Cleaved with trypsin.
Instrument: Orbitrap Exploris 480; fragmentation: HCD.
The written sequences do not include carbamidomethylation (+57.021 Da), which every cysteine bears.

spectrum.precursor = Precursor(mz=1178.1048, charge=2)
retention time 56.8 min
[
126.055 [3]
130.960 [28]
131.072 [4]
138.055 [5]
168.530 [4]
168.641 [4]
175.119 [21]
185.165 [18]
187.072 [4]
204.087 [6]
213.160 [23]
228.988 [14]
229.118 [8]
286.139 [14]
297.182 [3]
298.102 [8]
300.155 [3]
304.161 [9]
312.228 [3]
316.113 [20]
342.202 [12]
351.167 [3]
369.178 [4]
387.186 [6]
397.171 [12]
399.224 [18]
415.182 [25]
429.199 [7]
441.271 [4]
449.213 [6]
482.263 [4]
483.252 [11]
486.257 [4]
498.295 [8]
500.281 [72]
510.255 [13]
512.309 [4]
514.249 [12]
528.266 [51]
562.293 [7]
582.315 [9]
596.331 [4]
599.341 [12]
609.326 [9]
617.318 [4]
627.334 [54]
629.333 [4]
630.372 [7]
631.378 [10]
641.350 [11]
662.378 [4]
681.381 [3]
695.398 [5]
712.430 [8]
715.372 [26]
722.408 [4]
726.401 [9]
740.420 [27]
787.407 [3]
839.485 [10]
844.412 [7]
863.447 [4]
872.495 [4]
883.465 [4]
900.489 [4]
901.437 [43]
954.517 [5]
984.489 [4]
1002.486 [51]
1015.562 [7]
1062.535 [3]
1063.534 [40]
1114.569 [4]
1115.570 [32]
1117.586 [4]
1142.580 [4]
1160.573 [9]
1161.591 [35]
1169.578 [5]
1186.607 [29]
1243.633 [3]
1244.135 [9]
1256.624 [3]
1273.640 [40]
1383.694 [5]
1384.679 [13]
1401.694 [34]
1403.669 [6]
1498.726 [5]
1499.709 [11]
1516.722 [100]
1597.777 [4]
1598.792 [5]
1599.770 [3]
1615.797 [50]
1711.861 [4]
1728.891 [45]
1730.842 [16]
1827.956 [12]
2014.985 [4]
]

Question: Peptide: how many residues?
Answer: 22 amino acid residues.

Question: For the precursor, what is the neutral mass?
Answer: Applying (m/z − 1.00728) × 2 yields 2354.195 Da.

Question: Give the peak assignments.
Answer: {"175.119": "y1+", "185.165": "a2+", "187.072": "int. EG", "213.160": "b2+", "229.118": "int. VE", "286.139": "int. VEG", "298.102": "int. EGE-H2O", "304.161": "y2+", "312.228": "int. VLV", "316.113": "int. EGE", "342.202": "b3+", "399.224": "b4+", "415.182": "int. VEGE", "441.271": "int. EVLV", "483.252": "y4-NH3+", "500.281": "y4+", "510.255": "b5-H2O+", "528.266": "b5+", "599.341": "a6+", "609.326": "b6-H2O+", "627.334": "b6+", "715.372": "y6+", "722.408": "b7-H2O+", "740.420": "b7+", "839.485": "b8+", "844.412": "y7+", "901.437": "y8+", "954.517": "b9+", "1002.486": "y9+", "1115.570": "y10+", "1169.578": "precursor-NH3++", "1186.607": "y11+", "1256.624": "y12-NH3+", "1273.640": "y12+", "1383.694": "y13-H2O+", "1384.679": "y13-NH3+", "1401.694": "y13+", "1498.726": "y14-H2O+", "1499.709": "y14-NH3+", "1516.722": "y14+", "1597.777": "y15-H2O+", "1598.792": "y15-H2O+ isotope", "1615.797": "y15+", "1711.861": "y16-NH3+", "1728.891": "y16+", "1827.956": "y17+"}

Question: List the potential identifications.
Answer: IVEGEVLVDQSALTGESQPVER (prob. 0.99)

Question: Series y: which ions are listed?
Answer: y1, y2, y4, y6, y7, y8, y9, y10, y11, y12, y13, y14, y15, y16 and y17.

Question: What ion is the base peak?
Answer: The signal at m/z 1516.722 corresponds to y14+, namely the last 14 residues (DQSALTGESQPVER), charge 1+.